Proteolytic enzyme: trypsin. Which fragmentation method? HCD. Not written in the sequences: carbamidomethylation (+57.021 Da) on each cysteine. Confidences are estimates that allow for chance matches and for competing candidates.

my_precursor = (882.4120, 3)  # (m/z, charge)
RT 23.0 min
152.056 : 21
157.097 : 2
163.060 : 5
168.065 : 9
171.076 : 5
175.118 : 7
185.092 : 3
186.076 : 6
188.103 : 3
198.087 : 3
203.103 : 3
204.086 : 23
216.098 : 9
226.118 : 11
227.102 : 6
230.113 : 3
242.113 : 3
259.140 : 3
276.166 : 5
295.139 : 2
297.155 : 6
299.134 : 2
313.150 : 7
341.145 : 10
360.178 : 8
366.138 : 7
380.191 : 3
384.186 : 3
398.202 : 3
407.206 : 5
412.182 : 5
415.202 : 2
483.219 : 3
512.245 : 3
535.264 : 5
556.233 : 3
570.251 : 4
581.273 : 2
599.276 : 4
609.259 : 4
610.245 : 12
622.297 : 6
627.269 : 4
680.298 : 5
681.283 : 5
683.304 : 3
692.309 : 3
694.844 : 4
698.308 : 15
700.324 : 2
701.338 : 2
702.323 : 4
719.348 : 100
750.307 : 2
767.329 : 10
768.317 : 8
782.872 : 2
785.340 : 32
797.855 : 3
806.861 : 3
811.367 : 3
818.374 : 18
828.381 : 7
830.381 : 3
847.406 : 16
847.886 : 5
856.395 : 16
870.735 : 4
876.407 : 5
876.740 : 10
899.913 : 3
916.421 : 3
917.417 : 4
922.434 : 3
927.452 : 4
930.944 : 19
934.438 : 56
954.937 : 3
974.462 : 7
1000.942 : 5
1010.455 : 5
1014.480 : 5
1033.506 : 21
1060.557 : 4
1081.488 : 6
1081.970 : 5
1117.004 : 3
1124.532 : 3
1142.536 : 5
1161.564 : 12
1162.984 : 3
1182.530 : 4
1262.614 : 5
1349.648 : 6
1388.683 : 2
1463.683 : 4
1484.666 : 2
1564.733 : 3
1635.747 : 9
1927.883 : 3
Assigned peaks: {"y1": 175.118, "y2": 276.166, "y3": 407.206, "y5": 535.264, "y6": 622.297, "y7": 719.348, "y7 2+": 360.178, "y8": 847.406, "y9": 934.438, "y10": 1033.506, "y11": 1161.564, "y12": 1262.614, "y13": 1349.648, "y14": 1463.683, "y15": 1564.733, "y15 2+": 782.872, "y18 2+": 930.944, "y19 2+": 974.462, "b2": 216.098, "b3": 313.150, "b5": 556.233, "b6": 627.269, "b7": 698.308, "b8": 785.340, "b10": 1010.455, "b11": 1081.488, "b12": 1182.530, "b15": 1484.666, "y2-NH3": 259.140, "y7-H2O": 701.338, "y7-NH3": 702.323, "y8-NH3": 830.381, "y8-H2O 2+": 415.202, "y9-H2O": 916.421, "y9-NH3": 917.417, "y18-NH3 2+": 922.434, "b2-H2O": 198.087, "b3-H2O": 295.139, "b6-H2O": 609.259, "b6-NH3": 610.245, "b7-H2O": 680.298, "b7-NH3": 681.283, "b8-H2O": 767.329, "b8-NH3": 768.317, "a2": 188.103, "a6": 599.276, "parent-H2O 3+": 876.407, "parent-NH3 3+": 876.740, "internal-SP-CO": 157.097, "internal-SP": 185.092, "internal-PQ": 226.118, "internal-PE": 227.102, "internal-TQ": 230.113, "internal-PSG": 242.113, "internal-PQA": 297.155, "internal-PEN": 341.145, "internal-ASPQ": 384.186, "internal-PQAT": 398.202, "internal-PENA": 412.182, "internal-PENAA": 483.219, "internal-PQATN": 512.245, "internal-PENAAS": 570.251}
ID: QSPENAASPQATNSTQVSQPSGAMTR - 99%
Formula: C105H173N35O43S
Bonds covered: 21 of 25
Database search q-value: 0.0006
Residues the ladder does not order: Q1-S2, E4-N5, P9-Q10, G22-A23